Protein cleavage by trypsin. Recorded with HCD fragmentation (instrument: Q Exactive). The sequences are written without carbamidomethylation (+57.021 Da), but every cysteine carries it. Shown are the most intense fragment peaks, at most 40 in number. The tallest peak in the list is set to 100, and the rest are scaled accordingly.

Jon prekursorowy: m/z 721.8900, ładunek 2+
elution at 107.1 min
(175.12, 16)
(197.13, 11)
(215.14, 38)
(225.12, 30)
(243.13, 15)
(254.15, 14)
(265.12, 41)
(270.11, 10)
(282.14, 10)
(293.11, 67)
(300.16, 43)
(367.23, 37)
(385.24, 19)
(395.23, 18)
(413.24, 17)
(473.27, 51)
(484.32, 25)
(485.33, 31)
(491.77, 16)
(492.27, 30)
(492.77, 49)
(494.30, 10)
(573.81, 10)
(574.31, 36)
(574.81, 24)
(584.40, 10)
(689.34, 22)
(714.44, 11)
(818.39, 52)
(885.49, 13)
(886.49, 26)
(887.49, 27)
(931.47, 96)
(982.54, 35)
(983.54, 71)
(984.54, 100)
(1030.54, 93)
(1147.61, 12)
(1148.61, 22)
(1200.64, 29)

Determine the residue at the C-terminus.
K, lysine.

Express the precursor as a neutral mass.
With 1.00728 as the proton mass, (m/z − 1.00728) × 2 = 1441.765 Da.

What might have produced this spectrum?
1. ELGIVLEDTPAGTK, probability 99%

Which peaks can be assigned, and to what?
{"931.47": "y9", "1030.54": "y10", "818.39": "y8", "473.27": "y5", "300.16": "b3", "215.14": "a2", "574.31": "y6", "225.12": "b2-H2O", "1200.64": "y12", "689.34": "y7", "385.24": "a4", "395.23": "b4-H2O", "413.24": "b4", "243.13": "b2", "494.30": "b5-H2O", "282.14": "b3-H2O"}

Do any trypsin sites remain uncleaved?
Count: 0.